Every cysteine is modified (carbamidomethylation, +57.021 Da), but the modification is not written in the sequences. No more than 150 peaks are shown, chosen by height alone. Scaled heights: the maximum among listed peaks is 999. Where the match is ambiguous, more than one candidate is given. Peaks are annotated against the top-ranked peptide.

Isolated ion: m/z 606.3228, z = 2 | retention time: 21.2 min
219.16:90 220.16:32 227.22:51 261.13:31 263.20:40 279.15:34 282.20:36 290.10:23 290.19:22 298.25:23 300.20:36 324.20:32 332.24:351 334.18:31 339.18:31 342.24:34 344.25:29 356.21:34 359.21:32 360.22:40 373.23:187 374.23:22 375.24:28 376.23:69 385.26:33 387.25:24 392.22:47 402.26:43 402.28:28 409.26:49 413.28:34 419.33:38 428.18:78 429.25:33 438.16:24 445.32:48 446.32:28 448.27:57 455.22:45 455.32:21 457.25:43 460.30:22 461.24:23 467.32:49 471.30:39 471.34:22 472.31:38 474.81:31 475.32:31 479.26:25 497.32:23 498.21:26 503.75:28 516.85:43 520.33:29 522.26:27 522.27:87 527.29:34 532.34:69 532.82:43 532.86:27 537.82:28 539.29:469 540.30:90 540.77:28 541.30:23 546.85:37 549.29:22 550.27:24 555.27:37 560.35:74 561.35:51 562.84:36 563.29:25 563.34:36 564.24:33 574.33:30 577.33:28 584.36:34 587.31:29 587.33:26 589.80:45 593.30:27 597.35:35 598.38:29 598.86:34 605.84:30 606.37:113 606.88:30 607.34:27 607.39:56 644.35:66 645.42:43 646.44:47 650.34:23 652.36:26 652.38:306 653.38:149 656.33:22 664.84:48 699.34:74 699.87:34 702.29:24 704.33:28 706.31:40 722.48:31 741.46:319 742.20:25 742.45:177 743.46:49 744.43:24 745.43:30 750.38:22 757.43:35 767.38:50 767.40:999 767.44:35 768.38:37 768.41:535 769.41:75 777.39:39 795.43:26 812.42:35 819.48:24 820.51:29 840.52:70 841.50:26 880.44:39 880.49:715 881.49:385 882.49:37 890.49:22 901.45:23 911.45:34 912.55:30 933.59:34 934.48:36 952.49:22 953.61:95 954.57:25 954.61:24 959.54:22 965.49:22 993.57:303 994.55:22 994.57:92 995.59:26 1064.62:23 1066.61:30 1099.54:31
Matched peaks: y3 376.23, y4 539.29, y5 652.38, y6 767.40, y7 880.49, y8 993.57, y9 1064.62, b2 219.16, b3 332.24, b4 445.32, b5 560.35, y4-NH3 522.27, y4 isotope 540.30, y5 isotope 653.38, y7 isotope 881.49, y8 isotope 994.55
Likeliest peptide: FAILDIYNSR
How sure: 99%
Could also be: none
Chemical formula: C56H86N14O16; Monoisotopic mass: 1210.6346 Da; Bonds covered: 7 of 9; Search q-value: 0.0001

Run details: The sample comes from Saccharomyces cerevisiae. Sample conditions: strain: BY4741; material: isolated vacuoles; genotype: vps35 deletion; time: stationary phase. The sample was digested using trypsin. Fragment masses are of low resolution, good to about 0.5 m/z.